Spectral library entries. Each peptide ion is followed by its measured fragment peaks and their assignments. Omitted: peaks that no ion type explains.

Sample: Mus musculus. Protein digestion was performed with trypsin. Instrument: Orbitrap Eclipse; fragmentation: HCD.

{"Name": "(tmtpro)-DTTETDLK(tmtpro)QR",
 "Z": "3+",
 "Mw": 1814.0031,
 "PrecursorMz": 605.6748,
 "mz": [112.087,175.119,305.214,420.241,424.785,521.290,532.822,622.338,698.390,718.452,751.380,756.922,848.562,967.453,1193.677,1294.724],
 "intensity": [120,584,343,503,999,123,205,116,474,141,120,177,258,570,120,137],
 "assignment": ["immonium R-NH3","y1","tag ion","b1","y4^2","b2","y6^2","b3","y9^2","y3-NH3","b4","b8^2","y4","b6","y7","y8"]}
How sure: confident, 99%

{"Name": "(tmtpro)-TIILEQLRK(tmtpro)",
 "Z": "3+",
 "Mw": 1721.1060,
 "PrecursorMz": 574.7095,
 "mz": [305.214,406.261,451.319,519.345,632.429],
 "intensity": [378,463,847,999,576],
 "assignment": ["tag ion","b1","y1","b2","b3"]}
How sure: fairly confident, 85%

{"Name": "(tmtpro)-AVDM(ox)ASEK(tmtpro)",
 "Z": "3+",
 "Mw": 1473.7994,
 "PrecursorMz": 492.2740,
 "mz": [159.076,189.087,191.085,199.071,215.103,217.082,219.080,263.070,281.680,305.214,348.256,362.138,376.251,447.325,451.319,475.320,562.352,580.362,590.346,649.383,667.394,673.383,720.420,737.381,738.431,744.420,808.417],
 "intensity": [20,58,20,92,21,37,20,158,50,117,59,54,395,52,506,354,96,282,999,43,241,89,22,166,69,23,33],
 "assignment": ["int AS","int SE-CO","int M(ox)A-CO","int SE-H2O","int VD","int SE","int M(ox)A","int DM(ox)","y2-H2O^2","tag ion","a1","int VDM(ox)","b1","a2","y1","b2","a3","y2","b3","y3-H2O","y3","b4-CH4SO","y4-H2O","b4","y4","b5-CH4SO","b5"]}
How sure: confident, 99%